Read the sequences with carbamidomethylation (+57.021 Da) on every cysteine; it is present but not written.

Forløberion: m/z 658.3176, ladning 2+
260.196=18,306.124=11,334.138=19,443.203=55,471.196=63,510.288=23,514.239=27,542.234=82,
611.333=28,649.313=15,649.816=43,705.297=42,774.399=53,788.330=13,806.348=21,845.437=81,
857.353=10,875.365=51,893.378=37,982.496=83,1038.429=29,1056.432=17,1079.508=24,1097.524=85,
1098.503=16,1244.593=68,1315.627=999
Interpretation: AFDHAYTSYLK
Probability correct: 0.99
Could also be: none found
Molecular formula: C62H86N14O18; Bonds covered: 9 of 10; Protein match: 2,3-bisphosphoglycerate-dependent phosphoglycerate mutase (gpmA, B2UQ72); Protein's organism: Akkermansia muciniphila; Neutral mass: 1314.621 Da
Labelled peaks:
* 260.196 = y2
* 510.288 = y4
* 611.333 = y5
* 774.399 = y6
* 845.437 = y7
* 982.496 = y8
* 1097.524 = y9
* 1244.593 = y10
* 334.138 = b3
* 471.196 = b4
* 542.234 = b5
* 705.297 = b6
* 806.348 = b7
* 893.378 = b8
* 1056.432 = b9
* 1079.508 = y9-H2O
* 788.330 = b7-H2O
* 875.365 = b8-H2O
* 1038.429 = b9-H2O
* 443.203 = a4
* 514.239 = a5
* 649.313 = precursor-H2O++
* 1315.627 = precursor

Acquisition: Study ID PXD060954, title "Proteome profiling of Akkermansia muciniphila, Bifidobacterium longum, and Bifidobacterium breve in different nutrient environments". Organism(s): Akkermansia muciniphila ATCC BAA-835. Digest: trypsin. Mass spectrometer used: timsTOF Pro.